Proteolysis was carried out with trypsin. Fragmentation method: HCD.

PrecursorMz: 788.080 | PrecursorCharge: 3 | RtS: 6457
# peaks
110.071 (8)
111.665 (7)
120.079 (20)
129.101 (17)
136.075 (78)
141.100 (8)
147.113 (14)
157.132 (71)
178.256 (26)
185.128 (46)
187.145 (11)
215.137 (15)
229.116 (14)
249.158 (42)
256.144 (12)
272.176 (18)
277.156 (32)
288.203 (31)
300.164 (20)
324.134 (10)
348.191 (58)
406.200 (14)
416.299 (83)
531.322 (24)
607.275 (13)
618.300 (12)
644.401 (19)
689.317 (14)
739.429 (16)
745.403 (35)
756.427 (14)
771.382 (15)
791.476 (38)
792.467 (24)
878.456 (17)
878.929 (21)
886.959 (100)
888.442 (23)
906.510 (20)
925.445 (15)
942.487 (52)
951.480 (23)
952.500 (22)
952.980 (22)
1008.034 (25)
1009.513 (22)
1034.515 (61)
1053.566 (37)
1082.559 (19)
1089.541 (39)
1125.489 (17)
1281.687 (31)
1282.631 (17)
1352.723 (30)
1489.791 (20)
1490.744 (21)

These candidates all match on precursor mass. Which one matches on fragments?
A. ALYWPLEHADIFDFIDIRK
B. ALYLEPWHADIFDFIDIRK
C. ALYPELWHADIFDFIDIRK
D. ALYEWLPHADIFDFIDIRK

Final answer: B, ALYLEPWHADIFDFIDIRK.

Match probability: 99%
Fragment annotation:
  110.07 imm. H
  120.08 imm. F
  129.10 y1-H2O
  136.08 imm. Y
  147.11 y1
  157.13 a2
  185.13 b2
  249.16 int LY-CO
  277.16 int LY
  348.19 b3
  406.20 int YLE
  416.30 y3
  531.32 y4
  644.40 y5
  745.40 y12++
  791.48 y6
  878.46 y14-NH3++
  886.96 y14++
  906.51 y7
  942.49 y15-H2O++
  951.48 y15++
  1008.03 y16++
  1053.57 y8
  1089.54 y17++
  1281.69 y10
  1352.72 y11
  1489.79 y12